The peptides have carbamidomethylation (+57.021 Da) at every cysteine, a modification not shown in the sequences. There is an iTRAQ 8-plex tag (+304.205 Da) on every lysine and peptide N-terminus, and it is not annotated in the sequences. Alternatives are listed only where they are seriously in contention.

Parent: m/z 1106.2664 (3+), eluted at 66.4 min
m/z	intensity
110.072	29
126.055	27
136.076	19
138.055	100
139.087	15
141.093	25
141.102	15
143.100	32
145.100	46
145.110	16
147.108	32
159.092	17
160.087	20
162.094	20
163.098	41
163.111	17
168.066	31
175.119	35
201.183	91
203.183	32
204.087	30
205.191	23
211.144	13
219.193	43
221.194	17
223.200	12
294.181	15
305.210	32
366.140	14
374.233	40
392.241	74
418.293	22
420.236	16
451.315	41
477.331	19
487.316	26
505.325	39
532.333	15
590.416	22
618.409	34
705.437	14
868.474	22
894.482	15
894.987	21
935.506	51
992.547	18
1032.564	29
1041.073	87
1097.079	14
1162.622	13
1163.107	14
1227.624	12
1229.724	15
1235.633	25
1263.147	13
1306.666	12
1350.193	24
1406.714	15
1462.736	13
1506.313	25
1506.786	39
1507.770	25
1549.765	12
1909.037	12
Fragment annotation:
ion	m/z
y1 +R	175.12
y8	935.51
y15 2+	894.48
y18 2+ +PPV	1041.07
y20 2+ +NE	1162.62
y26 2+	1462.74
b1 +S	392.24
b2 +L	505.33
b3 +L	618.41
b4 +S	705.44
b7 +SAE	992.55
b9 +NE	1235.63
y18-NH3 2+	1032.56
y19-NH3 2+	1097.08
b2-H2O	487.32
a2	477.33
a3	590.42
int(PPV)	294.18
imm. W	159.09
tag ion	305.21
y15 2+ M+1	894.99
Candidate: SLLSSAENEPPVPLVSNWRPPQPINNR picked at isotope +1 [leaning, 80%] / SLLSSAEN(+0.98)EPPVPLVSNWRPPQPINNR [doubtful, 5%]
Organism: Homo sapiens; Measured neutral mass: 3315.777 Da (M+1 peak)

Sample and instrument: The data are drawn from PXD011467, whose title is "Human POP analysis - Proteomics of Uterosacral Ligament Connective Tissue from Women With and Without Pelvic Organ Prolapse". The biological source of the sample is Homo sapiens. Experimental condition: material: uterosacral ligament connective tissue. enzyme=trypsin. Instrument = Q Exactive.